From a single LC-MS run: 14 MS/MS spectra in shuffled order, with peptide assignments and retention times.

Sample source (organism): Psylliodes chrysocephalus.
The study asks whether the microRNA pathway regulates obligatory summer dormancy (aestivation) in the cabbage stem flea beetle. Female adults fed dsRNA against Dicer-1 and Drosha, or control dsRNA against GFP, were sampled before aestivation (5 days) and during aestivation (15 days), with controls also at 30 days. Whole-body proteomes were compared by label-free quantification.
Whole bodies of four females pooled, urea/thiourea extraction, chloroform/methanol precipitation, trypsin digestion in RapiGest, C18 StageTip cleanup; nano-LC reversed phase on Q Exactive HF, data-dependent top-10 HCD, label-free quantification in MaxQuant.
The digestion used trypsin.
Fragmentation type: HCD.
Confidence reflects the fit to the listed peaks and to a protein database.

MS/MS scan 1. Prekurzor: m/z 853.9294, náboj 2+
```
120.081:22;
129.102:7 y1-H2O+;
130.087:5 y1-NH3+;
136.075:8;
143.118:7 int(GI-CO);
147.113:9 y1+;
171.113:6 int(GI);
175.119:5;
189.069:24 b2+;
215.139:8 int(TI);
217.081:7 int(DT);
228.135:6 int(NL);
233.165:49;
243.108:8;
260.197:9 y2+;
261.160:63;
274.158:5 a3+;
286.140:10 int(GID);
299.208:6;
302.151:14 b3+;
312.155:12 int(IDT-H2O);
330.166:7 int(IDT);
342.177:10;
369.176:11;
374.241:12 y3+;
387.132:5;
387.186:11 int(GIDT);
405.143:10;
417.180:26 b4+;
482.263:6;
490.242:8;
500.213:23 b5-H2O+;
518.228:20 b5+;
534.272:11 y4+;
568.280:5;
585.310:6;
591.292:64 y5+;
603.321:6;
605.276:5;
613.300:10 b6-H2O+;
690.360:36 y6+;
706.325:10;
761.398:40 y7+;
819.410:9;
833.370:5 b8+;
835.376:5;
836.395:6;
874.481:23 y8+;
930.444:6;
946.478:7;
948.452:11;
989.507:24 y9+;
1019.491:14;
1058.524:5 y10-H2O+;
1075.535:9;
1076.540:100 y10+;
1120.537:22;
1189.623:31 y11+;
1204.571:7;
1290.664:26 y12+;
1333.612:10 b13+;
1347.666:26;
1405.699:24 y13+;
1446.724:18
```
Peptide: MGIDTISDLAVGC(+57.02)NLK (confidence 99%)
Elution time: 66.4 minutes

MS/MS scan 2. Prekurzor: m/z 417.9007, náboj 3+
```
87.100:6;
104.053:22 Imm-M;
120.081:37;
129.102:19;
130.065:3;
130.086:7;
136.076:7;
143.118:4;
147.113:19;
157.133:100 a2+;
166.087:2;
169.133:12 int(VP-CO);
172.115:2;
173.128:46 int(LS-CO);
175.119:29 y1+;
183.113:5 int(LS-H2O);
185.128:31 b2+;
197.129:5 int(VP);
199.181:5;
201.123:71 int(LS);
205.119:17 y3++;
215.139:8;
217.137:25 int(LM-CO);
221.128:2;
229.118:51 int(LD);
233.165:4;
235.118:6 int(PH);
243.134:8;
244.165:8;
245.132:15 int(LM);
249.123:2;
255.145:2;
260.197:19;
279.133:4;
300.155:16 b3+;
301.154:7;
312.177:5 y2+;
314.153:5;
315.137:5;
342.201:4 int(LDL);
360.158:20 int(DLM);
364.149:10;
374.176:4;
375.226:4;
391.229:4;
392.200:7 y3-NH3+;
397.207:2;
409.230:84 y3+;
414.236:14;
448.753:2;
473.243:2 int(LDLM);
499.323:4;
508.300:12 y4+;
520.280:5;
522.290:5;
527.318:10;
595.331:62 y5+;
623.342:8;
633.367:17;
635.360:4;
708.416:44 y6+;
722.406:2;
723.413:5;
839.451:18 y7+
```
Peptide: ALDLMLSVPHR (confidence 99%)
Further peaks fit a co-eluting peptide: KGDLIVTFDIK/3 at m/z 416.91, with 147.113 -> y1+, 260.197 -> y2+, 375.226 -> y3+, 414.236 -> b4+, 522.290 -> y4+, 527.318 -> b5+, 623.342 -> y5+, 722.406 -> y6+
Elution time: 43.8 minutes

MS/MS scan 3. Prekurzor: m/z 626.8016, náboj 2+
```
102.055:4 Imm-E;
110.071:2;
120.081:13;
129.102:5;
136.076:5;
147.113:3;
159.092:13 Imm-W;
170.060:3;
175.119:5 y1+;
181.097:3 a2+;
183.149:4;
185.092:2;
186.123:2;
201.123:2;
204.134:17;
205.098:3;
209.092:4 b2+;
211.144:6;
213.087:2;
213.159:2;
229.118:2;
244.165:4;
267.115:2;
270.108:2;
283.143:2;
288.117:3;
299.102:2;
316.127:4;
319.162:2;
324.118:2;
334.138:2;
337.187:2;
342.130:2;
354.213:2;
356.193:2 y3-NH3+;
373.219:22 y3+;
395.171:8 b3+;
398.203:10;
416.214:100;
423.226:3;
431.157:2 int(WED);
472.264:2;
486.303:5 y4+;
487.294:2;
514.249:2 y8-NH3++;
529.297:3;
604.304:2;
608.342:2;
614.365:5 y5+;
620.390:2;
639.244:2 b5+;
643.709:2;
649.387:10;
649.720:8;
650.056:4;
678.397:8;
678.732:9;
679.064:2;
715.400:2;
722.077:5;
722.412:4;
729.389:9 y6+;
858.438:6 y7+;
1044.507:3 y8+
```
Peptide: (-17.03)-QPWEDQLPTR (confidence 99%)
Elution time: 58.8 minutes

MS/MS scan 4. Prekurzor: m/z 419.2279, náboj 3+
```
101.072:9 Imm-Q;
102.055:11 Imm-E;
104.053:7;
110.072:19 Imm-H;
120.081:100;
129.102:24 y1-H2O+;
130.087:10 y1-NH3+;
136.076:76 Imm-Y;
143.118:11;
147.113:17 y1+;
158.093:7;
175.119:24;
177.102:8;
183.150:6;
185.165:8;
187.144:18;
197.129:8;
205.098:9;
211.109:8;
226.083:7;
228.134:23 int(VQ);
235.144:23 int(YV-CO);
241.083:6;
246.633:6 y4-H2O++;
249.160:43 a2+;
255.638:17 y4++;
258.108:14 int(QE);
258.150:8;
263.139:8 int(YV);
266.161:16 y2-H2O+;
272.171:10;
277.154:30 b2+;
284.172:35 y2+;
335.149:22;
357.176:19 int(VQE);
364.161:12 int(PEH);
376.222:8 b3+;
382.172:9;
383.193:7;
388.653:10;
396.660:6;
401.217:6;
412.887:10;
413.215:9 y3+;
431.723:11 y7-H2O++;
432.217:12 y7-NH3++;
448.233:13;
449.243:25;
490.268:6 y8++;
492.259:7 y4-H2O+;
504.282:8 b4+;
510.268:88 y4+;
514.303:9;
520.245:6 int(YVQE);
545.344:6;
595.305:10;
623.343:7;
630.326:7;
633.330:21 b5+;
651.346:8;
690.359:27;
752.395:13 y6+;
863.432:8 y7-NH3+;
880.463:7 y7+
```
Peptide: LYVQEIPEHK (confidence 99%)
Elution time: 23.1 minutes

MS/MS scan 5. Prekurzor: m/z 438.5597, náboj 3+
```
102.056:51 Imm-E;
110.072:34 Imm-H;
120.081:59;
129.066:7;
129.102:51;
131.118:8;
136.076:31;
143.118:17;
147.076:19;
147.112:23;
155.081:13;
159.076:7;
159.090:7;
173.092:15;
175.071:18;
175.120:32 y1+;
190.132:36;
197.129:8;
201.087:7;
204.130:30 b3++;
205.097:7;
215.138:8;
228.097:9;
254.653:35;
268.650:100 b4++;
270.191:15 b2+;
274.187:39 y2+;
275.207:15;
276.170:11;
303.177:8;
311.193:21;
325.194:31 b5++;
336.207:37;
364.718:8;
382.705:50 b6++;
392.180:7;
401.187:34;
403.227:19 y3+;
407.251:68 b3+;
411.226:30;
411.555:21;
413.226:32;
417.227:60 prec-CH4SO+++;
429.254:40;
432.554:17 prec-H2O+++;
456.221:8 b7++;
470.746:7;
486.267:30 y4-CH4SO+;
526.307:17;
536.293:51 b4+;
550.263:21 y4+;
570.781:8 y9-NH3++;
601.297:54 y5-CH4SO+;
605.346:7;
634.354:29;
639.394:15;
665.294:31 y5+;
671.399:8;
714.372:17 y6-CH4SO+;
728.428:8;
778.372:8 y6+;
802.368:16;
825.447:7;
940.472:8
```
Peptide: RLHELDM(+15.99)EVR (confidence 99%)
Elution time: 17.1 minutes

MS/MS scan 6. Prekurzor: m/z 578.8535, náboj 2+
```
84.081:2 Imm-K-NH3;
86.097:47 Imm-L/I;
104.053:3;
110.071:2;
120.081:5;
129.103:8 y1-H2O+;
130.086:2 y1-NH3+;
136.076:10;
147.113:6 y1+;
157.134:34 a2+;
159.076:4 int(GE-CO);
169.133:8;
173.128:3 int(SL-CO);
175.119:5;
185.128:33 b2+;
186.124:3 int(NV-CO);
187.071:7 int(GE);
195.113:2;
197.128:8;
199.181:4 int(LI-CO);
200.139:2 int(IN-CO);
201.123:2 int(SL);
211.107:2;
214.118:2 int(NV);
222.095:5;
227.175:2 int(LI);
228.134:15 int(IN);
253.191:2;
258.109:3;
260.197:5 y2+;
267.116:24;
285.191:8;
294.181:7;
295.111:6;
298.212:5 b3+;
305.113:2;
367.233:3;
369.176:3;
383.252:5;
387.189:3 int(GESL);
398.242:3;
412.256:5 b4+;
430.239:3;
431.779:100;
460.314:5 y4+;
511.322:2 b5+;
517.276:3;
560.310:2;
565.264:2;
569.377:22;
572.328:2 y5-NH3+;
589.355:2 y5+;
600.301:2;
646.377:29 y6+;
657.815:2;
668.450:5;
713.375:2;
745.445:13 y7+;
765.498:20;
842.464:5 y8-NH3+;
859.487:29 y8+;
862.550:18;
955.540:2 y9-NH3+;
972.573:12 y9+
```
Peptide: ALINVGESLIK (confidence 99%)
Elution time: 51.9 minutes

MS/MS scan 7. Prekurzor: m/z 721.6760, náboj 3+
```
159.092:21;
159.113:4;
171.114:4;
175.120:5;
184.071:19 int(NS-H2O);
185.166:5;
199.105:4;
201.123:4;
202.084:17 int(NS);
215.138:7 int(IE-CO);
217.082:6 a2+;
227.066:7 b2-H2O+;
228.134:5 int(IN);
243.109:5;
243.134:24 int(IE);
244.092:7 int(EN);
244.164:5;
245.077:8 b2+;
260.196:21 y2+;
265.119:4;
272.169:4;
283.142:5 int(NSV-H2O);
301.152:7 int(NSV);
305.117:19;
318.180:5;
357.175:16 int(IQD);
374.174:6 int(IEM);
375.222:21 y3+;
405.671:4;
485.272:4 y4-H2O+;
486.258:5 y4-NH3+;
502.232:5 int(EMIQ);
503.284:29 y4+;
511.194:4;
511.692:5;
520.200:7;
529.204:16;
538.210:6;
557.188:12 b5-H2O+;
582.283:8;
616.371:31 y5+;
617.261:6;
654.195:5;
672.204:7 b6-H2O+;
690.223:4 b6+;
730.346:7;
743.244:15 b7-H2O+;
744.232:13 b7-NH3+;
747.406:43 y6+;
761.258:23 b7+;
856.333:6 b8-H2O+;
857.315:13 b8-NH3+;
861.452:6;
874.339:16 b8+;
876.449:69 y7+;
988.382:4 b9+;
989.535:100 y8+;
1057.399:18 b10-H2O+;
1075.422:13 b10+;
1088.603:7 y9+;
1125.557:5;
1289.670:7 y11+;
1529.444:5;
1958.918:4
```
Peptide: EDENSDAINSVIEMIQDLK (confidence 99%)
Elution time: 90.6 minutes

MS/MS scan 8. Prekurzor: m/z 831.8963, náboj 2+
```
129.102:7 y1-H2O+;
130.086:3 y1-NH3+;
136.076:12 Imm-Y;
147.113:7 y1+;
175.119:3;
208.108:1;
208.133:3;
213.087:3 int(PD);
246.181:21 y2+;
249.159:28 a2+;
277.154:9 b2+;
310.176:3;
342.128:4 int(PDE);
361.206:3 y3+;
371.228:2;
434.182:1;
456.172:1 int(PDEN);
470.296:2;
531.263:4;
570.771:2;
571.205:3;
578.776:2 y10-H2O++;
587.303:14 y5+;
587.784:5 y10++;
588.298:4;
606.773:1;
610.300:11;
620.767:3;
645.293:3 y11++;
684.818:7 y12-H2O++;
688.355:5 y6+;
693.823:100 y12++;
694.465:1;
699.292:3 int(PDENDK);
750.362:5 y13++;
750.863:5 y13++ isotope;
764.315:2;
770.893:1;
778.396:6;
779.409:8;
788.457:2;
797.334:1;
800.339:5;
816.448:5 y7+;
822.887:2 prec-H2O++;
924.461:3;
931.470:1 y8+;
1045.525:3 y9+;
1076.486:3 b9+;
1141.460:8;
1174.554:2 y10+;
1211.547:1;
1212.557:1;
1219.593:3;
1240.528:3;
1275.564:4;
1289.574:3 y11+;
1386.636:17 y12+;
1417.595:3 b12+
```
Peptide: YLPDENDKTPEDVK (confidence 99%)
Elution time: 20.0 minutes

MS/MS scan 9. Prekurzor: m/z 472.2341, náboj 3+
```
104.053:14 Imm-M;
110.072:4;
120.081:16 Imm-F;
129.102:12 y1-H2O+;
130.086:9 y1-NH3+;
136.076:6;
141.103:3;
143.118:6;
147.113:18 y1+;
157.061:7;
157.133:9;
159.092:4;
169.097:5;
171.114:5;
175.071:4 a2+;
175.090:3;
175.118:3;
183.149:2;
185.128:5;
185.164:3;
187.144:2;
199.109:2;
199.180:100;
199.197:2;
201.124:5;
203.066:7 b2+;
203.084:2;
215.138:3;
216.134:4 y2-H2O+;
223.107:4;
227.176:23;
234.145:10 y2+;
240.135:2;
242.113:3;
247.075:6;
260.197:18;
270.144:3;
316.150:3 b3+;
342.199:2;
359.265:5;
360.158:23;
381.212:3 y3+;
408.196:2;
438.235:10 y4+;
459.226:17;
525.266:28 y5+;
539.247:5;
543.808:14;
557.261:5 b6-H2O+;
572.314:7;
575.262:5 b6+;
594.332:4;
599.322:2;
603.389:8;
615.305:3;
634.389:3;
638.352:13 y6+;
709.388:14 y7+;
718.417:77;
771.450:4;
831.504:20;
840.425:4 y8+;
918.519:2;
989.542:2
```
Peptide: SDLSTAMALSGFSK (confidence 99%)
Elution time: 56.3 minutes

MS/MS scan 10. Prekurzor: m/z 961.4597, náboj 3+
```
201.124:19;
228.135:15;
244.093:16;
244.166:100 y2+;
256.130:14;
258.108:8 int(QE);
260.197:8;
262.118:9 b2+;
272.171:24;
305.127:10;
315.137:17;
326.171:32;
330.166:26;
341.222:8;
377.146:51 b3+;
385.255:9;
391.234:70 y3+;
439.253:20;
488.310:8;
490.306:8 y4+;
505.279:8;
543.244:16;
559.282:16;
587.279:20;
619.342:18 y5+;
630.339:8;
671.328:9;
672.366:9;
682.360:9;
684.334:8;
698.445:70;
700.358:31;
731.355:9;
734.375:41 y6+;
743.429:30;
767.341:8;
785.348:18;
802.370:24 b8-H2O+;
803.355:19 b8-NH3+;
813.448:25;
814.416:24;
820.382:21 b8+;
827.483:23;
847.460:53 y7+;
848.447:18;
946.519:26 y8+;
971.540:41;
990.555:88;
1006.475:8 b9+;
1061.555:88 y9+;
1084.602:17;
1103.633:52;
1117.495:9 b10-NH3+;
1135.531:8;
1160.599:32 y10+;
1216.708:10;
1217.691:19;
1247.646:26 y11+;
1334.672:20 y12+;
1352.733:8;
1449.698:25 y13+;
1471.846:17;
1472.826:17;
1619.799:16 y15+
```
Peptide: FNDLGSSVWQEGLDSSVDVLDEVFPK (confidence 99%)
Elution time: 90.5 minutes

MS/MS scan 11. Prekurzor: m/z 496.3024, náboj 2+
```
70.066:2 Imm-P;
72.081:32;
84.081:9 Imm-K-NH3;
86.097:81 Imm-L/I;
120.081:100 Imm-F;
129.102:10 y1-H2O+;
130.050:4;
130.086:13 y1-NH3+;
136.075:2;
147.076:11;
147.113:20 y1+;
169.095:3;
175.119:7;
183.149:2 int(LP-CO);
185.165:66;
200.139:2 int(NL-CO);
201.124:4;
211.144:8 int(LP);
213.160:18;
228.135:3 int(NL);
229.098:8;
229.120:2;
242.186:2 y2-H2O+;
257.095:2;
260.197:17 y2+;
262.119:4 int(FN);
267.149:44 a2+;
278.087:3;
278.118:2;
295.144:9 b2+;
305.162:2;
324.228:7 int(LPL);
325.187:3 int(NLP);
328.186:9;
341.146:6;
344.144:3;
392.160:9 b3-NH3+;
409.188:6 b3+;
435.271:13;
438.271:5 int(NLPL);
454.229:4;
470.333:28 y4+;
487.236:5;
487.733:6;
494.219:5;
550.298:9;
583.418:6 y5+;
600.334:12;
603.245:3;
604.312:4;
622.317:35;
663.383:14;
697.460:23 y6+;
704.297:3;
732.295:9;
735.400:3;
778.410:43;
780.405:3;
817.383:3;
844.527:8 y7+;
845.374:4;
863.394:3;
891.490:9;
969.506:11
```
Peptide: FFNLPLIK (confidence 99%)
Further peaks fit a co-eluting peptide: VLDLDLFR/2 at m/z 495.78, with 175.119 -> y1+, 213.160 -> b2+, 328.186 -> b3+, 435.271 -> y3+, 550.298 -> y4+, 663.383 -> y5+, 778.410 -> y6+, 891.490 -> y7+
Elution time: 64.9 minutes

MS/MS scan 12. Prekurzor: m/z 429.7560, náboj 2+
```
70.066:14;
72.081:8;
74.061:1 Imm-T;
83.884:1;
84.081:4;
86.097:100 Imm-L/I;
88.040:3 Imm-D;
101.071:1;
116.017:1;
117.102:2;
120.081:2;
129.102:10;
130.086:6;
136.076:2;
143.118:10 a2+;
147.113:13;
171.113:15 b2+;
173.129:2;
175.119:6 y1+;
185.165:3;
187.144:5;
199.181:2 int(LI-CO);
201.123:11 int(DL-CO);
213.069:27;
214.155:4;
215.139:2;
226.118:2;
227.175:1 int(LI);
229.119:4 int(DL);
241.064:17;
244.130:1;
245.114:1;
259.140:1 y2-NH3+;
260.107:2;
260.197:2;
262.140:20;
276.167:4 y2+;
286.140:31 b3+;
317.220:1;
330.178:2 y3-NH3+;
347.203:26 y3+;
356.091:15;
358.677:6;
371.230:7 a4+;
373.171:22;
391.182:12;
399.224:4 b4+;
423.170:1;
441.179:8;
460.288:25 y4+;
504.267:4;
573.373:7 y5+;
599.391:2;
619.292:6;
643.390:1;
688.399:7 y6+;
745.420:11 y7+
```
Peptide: LGDLIATR (confidence 99%)
Elution time: 28.6 minutes

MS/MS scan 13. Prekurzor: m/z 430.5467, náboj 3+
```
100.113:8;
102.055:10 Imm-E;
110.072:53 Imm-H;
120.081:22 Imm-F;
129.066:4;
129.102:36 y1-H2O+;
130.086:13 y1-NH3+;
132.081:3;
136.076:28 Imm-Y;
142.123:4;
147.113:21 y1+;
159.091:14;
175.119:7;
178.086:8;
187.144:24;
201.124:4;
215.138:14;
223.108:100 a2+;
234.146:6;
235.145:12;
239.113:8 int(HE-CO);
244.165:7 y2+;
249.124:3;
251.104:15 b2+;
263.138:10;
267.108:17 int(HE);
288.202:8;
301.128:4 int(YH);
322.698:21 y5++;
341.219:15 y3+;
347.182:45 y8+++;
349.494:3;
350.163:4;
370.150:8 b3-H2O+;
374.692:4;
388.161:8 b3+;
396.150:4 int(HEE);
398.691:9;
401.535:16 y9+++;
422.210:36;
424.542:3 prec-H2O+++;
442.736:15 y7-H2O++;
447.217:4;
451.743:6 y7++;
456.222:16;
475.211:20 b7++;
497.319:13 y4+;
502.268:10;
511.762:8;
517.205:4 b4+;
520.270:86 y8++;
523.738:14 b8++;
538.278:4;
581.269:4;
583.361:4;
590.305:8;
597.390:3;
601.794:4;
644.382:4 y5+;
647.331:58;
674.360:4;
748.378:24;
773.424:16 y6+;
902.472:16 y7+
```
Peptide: SYHEEFRPPK (confidence 99%)
Elution time: 16.9 minutes

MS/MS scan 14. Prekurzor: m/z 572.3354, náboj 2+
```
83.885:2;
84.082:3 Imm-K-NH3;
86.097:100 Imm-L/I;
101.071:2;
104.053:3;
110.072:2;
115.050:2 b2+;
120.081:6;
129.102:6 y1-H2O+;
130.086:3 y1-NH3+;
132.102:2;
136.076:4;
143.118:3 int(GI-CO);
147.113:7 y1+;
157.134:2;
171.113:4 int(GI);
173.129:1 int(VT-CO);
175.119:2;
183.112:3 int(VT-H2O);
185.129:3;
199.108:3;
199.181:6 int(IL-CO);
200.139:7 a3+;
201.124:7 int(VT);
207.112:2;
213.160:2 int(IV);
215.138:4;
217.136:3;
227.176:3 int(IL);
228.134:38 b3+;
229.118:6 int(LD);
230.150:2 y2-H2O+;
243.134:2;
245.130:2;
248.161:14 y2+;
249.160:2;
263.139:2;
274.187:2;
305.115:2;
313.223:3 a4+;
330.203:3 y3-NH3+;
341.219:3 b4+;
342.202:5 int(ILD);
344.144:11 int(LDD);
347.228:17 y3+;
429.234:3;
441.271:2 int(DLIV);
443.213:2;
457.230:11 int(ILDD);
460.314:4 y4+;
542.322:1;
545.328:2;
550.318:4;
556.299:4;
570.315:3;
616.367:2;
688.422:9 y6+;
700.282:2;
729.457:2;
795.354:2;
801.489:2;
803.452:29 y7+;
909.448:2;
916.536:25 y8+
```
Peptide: GGILDDLIVTK (confidence 99%)
Elution time: 63.5 minutes